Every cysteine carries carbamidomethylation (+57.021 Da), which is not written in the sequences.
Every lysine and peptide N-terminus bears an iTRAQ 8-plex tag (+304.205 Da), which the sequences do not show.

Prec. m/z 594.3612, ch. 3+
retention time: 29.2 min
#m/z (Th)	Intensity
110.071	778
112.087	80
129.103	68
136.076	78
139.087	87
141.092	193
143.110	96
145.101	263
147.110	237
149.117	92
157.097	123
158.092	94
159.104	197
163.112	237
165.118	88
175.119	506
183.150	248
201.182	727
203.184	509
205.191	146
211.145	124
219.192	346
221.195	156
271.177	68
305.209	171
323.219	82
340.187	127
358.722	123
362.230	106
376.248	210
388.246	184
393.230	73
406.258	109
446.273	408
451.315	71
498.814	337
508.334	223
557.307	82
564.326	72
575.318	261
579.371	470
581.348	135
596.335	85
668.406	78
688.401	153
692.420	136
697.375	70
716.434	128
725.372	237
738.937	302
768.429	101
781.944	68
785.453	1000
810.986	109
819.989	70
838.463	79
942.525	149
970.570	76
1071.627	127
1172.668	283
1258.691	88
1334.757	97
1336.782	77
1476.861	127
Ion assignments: 175.12 y1 +R; 446.27 y4 +ASI; 575.32 y5 +E; 688.40 y6 +I; 785.45 y7 +P; 393.23 y7²⁺; 406.26 b1 +T; 564.33 b3 +TG; 498.81 b4²⁺ +K; 668.41 b7²⁺ +PIE; 158.09 y1-NH3; 271.18 y2-NH3; 557.31 y5-H2O; 768.43 y7-NH3; 1476.86 b9-NH3; 738.94 b9-NH3²⁺; 340.19 internal PIE; 112.09 imm. R-NH3
Hits:
1. TTGKPIEASIR | very strong
Formula: C64[13C]14H137N21[15N]2O23 | Calculated mass: 1780.0668 Da | Explained intensity: 32% | Bonds covered: 7 of 10 | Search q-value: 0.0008

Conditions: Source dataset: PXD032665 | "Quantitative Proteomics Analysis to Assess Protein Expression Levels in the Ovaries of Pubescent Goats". Organism of origin: Capra hircus. Sample conditions: strain: Anhui white goat; material: ovary; itraq mix: prepubertal and pubertal ovaries. Proteolysis: trypsin. For these measurements the instrument was Q Exactive HF.